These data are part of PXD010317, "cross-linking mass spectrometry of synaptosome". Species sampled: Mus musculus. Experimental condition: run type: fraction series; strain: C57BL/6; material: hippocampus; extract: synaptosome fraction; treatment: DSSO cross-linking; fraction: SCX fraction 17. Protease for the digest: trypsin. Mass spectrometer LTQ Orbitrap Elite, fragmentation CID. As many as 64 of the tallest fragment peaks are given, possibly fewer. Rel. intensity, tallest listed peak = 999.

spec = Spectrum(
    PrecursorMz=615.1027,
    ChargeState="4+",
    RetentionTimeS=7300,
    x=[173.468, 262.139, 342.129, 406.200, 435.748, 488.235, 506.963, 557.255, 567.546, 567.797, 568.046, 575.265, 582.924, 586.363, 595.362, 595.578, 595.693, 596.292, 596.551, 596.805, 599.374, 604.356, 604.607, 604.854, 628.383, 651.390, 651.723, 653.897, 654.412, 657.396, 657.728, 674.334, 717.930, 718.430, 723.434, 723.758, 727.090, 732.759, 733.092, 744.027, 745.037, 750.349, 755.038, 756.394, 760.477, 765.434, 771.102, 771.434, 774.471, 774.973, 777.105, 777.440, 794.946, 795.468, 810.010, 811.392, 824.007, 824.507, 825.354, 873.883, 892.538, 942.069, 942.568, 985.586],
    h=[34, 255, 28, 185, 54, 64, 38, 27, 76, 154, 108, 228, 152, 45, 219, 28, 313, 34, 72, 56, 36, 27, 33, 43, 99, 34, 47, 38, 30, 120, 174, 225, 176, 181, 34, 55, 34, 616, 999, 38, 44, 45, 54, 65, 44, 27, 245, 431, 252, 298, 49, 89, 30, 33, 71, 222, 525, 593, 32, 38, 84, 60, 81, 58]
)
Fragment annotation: no assignments
Peptide call: no peptide assigned